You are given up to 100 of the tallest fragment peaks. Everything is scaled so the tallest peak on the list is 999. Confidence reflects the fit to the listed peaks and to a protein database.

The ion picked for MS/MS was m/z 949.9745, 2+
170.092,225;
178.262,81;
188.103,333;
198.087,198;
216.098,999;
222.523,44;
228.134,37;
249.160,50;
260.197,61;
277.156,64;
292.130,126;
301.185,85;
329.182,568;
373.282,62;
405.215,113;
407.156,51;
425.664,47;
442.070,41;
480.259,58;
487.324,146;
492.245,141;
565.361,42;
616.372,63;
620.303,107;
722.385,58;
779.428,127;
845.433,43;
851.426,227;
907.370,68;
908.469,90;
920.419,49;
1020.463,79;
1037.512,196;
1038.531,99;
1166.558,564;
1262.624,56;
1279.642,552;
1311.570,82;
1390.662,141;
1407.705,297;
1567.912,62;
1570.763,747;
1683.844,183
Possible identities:
  [+57.0215]-SAIYQLEEEYENLLK | 75%
Peak annotations: b2 (216.098), y12 (1570.763), b3 (329.182), y9 (1166.558), y10 (1279.642), a2 (188.103), y11 (1407.705), b2-H2O (198.087), y8 (1037.512), y13 (1683.844), y4 (487.324), y11-NH3 (1390.662), b4 (492.245), y6 (779.428), int(YQ) (292.130), int(IYQ) (405.215), b5 (620.303), y7 (908.469), a3 (301.185), int(IY) (277.156), y5 (616.372), y3 (373.282), y2 (260.197), y10-NH3 (1262.624), int(YEN) (407.156), int(IY-CO) (249.160), int(NL) (228.134)

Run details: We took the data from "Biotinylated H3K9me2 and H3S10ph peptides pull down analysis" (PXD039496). Species of origin: Mus musculus. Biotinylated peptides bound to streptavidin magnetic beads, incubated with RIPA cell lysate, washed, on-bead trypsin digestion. Digestion was done with trypsin. The mass spectrometer was Orbitrap Fusion Lumos. The software merged each recognised isotope cluster into one peak at charge 1.